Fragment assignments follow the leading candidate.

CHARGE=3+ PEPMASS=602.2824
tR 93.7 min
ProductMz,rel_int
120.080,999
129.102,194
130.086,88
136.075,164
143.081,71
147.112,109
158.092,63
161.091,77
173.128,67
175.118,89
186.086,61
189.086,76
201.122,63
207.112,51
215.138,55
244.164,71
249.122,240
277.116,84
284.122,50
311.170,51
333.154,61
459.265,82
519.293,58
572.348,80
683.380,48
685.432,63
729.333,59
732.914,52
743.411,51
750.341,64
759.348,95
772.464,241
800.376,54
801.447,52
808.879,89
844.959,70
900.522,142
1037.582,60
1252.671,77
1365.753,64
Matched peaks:
| m/z | ion |
|---|---|
| 147.112 | y1+ +K |
| 759.348 | y14++ |
| 808.879 | y15++ +V |
| 189.086 | b2+ +ST |
| 129.102 | y1-H2O+ |
| 130.086 | y1-NH3+ |
| 750.341 | y14-H2O++ |
| 800.376 | y15-NH3++ |
| 161.091 | a2+ |
| 136.075 | immonium Y |
Suggested sequence: STVSLIWSAPVYDGGSK + a calcium ion in place of two protons (+37.947 Da) (site open)
Confidence: 30%
Alternatives: something else (confidence 70%)

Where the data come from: The biological material was derived from Mus musculus. Sample details: strain: C57BL/6J; material: quadriceps muscle; extract: multiplexed kinase inhibitor bead enrichment. Proteins were subjected to digestion with trypsin. These are HCD spectra acquired on Q Exactive HF.